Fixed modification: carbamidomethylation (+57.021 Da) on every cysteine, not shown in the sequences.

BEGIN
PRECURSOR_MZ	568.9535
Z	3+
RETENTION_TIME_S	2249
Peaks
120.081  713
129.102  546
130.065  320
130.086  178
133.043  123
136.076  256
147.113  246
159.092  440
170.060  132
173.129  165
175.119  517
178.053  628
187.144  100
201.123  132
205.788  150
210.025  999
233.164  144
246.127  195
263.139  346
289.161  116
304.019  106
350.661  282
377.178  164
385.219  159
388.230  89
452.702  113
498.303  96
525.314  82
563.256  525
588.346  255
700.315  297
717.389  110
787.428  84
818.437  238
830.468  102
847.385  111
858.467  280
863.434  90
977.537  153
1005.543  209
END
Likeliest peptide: RLDLTTSAFHWSDR
ID confidence: 99%
Mods: none | Chemical formula: C75H113N23O23 | Calculated monoisotopic mass: 1703.8380 Da | Error: +0.4 ppm | Bonds covered: 8 of 13 | Protein match: Protein FAM98C (FAM98C, Q17RN3) | Neutral mass: 1703.839 Da
Fragment matches: immonium F at 120.081, immonium W at 159.092, y1 at 175.119, y5(2+) at 350.661, y3 at 377.178, b3 at 385.219, b4 at 498.303, y4 at 563.256, y5 at 700.315, b7 at 787.428, a8 at 830.468, y6 at 847.385, b8 at 858.467, a9 at 977.537, b9 at 1005.543

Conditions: The sample was taken from Homo sapiens. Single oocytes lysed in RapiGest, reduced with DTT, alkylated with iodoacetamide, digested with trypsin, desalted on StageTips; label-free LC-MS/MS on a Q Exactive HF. Sample conditions: material: oocyte (single cell); time: metaphase II; treatment: in vivo maturation. Protease for the digest: trypsin. Which instrument and fragmentation? Q Exactive HF and HCD.